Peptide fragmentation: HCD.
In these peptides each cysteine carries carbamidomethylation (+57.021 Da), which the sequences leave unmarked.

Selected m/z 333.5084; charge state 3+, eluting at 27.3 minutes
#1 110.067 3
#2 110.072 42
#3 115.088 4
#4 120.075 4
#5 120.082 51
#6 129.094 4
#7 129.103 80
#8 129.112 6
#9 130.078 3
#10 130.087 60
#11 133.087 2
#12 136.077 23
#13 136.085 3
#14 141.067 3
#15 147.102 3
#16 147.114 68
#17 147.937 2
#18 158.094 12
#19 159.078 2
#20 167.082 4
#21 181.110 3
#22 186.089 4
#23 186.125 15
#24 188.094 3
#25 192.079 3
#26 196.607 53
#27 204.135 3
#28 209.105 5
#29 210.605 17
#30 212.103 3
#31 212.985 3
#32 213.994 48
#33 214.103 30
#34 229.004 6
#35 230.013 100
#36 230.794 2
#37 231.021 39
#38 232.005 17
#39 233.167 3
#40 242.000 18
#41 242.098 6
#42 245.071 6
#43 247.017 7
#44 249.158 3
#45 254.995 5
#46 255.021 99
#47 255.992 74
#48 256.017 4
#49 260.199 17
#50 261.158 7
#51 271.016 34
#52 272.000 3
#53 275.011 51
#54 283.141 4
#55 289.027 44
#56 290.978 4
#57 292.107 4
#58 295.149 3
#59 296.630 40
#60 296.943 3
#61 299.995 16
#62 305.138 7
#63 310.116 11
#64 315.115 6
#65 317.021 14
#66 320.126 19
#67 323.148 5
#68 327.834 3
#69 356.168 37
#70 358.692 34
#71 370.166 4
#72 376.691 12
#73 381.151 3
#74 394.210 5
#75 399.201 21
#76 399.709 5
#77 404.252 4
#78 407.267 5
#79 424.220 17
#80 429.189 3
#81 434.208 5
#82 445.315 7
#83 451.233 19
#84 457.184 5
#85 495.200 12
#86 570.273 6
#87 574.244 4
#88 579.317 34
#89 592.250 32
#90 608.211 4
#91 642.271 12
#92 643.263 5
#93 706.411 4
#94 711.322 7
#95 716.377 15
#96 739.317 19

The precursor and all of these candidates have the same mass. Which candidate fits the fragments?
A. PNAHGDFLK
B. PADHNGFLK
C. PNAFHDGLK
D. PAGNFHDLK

A fits best. Count of matched b and y ions: 16 for A, 9 for B, 10 for C and 5 for D.

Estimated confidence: 0.99
Assigned peaks: 147.114 -> y1 +K; 260.199 -> y2 +L; 407.267 -> y3 +F; 204.135 -> y3^2; 579.317 -> y5 +GD; 716.377 -> y6 +H; 358.692 -> y6^2; 394.210 -> y7^2 +A; 451.233 -> y8^2 +N; 212.103 -> b2 +PN; 283.141 -> b3 +A; 210.605 -> b4^2 +H; 592.250 -> b6 +GD; 296.630 -> b6^2; 739.317 -> b7 +F; 370.166 -> b7^2; 129.103 -> y1-H2O; 130.087 -> y1-NH3; 574.244 -> b6-H2O; 711.322 -> a7; 327.834 -> precursor-NH3^3; 310.116 -> internal-HGD; 320.126 -> internal-GDF; 323.148 -> internal-NAH; 381.151 -> internal-AHGD; 457.184 -> internal-HGDF; 110.072 -> immonium H; 120.082 -> immonium F